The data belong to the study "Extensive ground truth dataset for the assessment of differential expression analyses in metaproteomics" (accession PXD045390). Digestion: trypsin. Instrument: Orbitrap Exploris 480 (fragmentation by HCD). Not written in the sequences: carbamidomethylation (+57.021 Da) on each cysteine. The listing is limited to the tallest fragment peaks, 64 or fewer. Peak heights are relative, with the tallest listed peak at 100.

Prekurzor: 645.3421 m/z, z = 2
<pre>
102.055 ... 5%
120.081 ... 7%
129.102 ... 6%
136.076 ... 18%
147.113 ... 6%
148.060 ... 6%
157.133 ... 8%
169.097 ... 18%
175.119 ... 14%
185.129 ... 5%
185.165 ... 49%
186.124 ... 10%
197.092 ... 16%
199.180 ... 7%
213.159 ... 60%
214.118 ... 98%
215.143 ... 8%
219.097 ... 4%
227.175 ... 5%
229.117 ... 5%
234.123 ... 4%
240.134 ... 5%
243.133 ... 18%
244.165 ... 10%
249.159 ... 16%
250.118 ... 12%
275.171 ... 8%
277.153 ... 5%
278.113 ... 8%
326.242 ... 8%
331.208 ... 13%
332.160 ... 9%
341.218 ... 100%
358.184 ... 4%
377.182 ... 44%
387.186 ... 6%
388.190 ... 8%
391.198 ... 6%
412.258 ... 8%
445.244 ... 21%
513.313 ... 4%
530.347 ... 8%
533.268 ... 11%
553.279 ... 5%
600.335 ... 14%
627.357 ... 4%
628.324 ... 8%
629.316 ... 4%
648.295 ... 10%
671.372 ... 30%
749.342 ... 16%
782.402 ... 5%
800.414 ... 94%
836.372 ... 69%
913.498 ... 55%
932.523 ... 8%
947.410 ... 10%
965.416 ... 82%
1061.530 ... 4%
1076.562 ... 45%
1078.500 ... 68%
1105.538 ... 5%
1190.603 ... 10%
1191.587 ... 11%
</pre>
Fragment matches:
- E immonium, 102.06
- y1-18, 129.10
- Y immonium, 136.08
- y1, 147.11
- internal AP, 169.10
- a2, 186.12
- b2-17, 197.09
- b2, 214.12
- internal IE, 243.13
- y2, 244.17
- internal YI-28, 249.16
- internal NY-28, 250.12
- internal YI, 277.15
- internal NY, 278.11
- y3, 341.22
- b3, 377.18
- internal NYI, 391.20
- y4, 412.26
- y6, 600.34
- y7, 671.37
- y8-18, 782.40
- y8, 800.41
- y9, 913.50
- y10, 1076.56
- y11, 1190.60
What it could be: {"VNYIEASTAPPK": "99%"}
PTMs: none
Precursor error: +2.6 ppm
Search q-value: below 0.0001
Observed mass: 1288.670 Da
Probably mixed in: VLIESTDSDGVR [z=2] - y1 175.12, b2 213.16, b3 326.24, y3 331.21, y5 533.27, y6 648.30, y7 749.34, y8 836.37, y9 965.42, y10 1078.50, y11 1191.59